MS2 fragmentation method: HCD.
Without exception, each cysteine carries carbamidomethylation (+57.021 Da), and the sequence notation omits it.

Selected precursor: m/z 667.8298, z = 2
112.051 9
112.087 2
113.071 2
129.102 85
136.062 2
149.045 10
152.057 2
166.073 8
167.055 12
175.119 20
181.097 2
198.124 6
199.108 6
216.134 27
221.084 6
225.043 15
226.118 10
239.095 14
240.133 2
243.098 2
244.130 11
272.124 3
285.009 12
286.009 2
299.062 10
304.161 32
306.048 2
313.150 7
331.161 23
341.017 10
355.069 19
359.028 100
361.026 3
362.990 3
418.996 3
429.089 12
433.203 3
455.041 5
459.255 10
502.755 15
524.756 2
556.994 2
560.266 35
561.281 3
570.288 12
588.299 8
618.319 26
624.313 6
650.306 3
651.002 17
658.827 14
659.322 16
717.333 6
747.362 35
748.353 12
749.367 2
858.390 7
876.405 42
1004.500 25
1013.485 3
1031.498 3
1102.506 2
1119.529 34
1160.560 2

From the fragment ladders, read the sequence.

Precursor record: m/z 667.8298 | charge 2+ | neutral mass 1333.645 Da.

Stepping through the y ions from the C-terminus, beginning from water plus a proton (19.018):
y1 175.119: +156.101 = R
y2 304.161: +129.042 = E
y3 433.203: +129.042 = E
y5 618.319: +185.116 = a mass that would fit G + K
y6 747.362: +129.043 = E
y7 876.405: +129.043 = E
y8 1004.500: +128.095 = K
y9 1119.529: +115.029 = D
Step from the final y ion to the whole peptide (MH+): 215.12 = a mass that would fit K + S

b ions, from the N-terminus, starting at a proton (1.007):
b2 216.134: +215.127 = a mass that would fit K + S
b3 331.161: +115.027 = D
b4 459.255: +128.094 = K
b5 588.299: +129.044 = E
b6 717.333: +129.034 = E
b(n) 1031.498: +314.165 = a mass that would fit K + W
From: last b ion; to: whole peptide (MH+ - H2O); difference: 285.14 = a mass that would fit E + R, or V + W

Reading, N- to C-terminus: [215.127]DKEE[185.116]EER (unresolved stretches are given as masses).

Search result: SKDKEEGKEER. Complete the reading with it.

215.127 Da is SK, whose residues add up to 215.127.
185.116 Da is GK, whose residues add up to 185.116.
Peptide mass: 1333.647 Da (calculated).

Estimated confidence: 99%
Annotated peaks: 175.119 is y_1 | 304.161 is y_2 | 433.203 is y_3 | 618.319 is y_5 | 747.362 is y_6 | 876.405 is y_7 | 1004.500 is y_8 | 502.755 is y_8(2+) | 1119.529 is y_9 | 560.266 is y_9(2+) | 624.313 is y_10(2+) | 216.134 is b_2 | 331.161 is b_3 | 459.255 is b_4 | 588.299 is b_5 | 717.333 is b_6 | 1031.498 is b_9 | 858.390 is y_7-H2O | 1102.506 is y_9-NH3 | 198.124 is b_2-H2O | 199.108 is b_2-NH3 | 313.150 is b_3-H2O | 570.288 is b_5-H2O | 1013.485 is b_9-H2O | 658.827 is p-H2O(2+) | 659.322 is p-NH3(2+) | 244.130 is int(KD) | 112.087 is Imm-R-NH3